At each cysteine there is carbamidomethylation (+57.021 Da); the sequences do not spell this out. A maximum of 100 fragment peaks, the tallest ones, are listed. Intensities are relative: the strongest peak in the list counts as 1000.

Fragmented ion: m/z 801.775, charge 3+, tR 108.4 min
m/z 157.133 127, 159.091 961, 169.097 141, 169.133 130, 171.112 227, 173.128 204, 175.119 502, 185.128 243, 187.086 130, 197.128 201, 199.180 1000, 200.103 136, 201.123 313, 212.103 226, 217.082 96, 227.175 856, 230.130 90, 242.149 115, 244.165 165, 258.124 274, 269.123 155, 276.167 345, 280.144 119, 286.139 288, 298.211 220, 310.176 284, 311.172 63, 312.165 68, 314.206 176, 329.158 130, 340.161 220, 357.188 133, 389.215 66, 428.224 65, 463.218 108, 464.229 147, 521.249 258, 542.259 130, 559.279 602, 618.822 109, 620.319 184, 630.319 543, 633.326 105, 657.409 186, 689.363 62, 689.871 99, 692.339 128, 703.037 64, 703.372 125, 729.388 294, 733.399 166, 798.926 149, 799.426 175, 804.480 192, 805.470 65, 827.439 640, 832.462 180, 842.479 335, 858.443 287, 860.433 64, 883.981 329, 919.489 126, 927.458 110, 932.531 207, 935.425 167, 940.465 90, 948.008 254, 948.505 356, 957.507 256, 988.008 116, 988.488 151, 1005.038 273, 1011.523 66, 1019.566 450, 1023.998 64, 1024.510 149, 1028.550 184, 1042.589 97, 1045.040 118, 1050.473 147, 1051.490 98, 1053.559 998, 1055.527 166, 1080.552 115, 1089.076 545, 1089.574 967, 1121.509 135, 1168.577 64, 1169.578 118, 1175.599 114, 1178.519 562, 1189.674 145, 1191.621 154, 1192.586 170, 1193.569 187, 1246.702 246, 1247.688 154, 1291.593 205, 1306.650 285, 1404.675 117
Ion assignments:
* 175.119 = y1 +R
* 276.167 = y2 +T
* 559.279 = y5 +PGE
* 280.144 = y5 2+
* 630.319 = y6 +A
* 729.388 = y7 +V
* 842.479 = y8 +L
* 1042.589 = y10 +TV
* 798.926 = y14 2+
* 827.439 = y15 2+ +G
* 883.981 = y16 2+ +L
* 919.489 = y17 2+ +A
* 948.008 = y18 2+ +G
* 1005.038 = y19 2+ +N
* 1053.559 = y20 2+ +P
* 1089.076 = y21 2+ +A
* 227.175 = b2 +LI
* 298.211 = b3 +A
* 1246.702 = b12
* 542.259 = y5-NH3
* 1045.040 = y20-NH3 2+
* 1080.552 = y21-NH3 2+
* 199.180 = a2
* 157.133 = internal IA-CO
* 169.097 = internal AP
* 171.112 = internal LG
* 173.128 = internal TV-CO
* 185.128 = internal IA
* 201.123 = internal TV
* 212.103 = internal PN
* 217.082 = internal DT
* 242.149 = internal GAL
* 269.123 = internal PNG
* 314.206 = internal TVL
* 340.161 = internal APNG
* 159.091 = imm(W)
* 799.426 = y14 2+ 13C
* 948.505 = y18 2+ 13C
* 1089.574 = y21 2+ 13C
Possible identities:
* LIAPNGALGPWRDTVLVAPGETR	0.99
Modifications: none; Molecular formula: C108H175N31O31; Calculated monoisotopic mass: 2402.3070 Da; Share of listed intensity explained: 59%; Bond coverage: 16 of 22; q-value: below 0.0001; Protein: Multicopper oxidase domain protein (SPO1361, Q5LTQ2); Protein positions: 403-425; Protein's organism: Ruegeria pomeroyi; Observed mass: 2402.303 Da; Order not fixed by the main ion series: P10-R12, T14-V15, P19-E21

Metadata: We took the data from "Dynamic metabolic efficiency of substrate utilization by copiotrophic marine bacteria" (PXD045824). The study covers Alteromonas macleodii and Ruegeria pomeroyi DSS-3. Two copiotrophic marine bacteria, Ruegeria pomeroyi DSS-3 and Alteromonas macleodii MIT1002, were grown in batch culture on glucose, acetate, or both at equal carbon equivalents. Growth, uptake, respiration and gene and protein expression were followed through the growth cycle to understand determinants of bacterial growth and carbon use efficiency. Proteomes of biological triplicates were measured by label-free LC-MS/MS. Sample conditions: strain: DSS-3; material: cells; medium: acetate. Cleaved with trypsin. Run on Orbitrap Fusion.